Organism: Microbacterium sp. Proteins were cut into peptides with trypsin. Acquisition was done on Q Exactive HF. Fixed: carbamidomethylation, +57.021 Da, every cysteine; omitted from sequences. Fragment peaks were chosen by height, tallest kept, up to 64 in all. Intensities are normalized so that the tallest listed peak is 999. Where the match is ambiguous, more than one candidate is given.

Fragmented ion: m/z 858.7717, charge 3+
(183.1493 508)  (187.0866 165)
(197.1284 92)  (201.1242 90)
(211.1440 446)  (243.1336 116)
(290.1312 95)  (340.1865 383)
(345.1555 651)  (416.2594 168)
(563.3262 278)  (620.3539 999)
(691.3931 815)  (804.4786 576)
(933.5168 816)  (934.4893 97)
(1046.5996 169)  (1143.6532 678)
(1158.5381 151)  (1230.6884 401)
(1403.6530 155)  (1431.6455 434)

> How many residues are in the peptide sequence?
Number of residues: 23.

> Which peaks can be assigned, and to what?
416.2594: y4
563.3262: y5 +F
620.3539: y6 +G
691.3931: y7 +A
804.4786: y8 +L
933.5168: y9 +E
1046.5996: y10 +L
1143.6532: y11 +P
1230.6884: y12 +S
345.1555: b3 +SAW
1158.5381: b10
1431.6455: b12 +WS
1403.6530: a12
183.1493: internal-PL-CO
211.1440: internal-PL
243.1336: internal-LE
340.1865: internal-PLE

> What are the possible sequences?
SAWMNTPDRVWSPLELAGFGLAR
Estimated confidence: near certain
Close rivals: none

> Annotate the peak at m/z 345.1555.
You are looking at b3 at m/z 345.1555, which corresponds to the first 3 residues (SAW), charge 1+.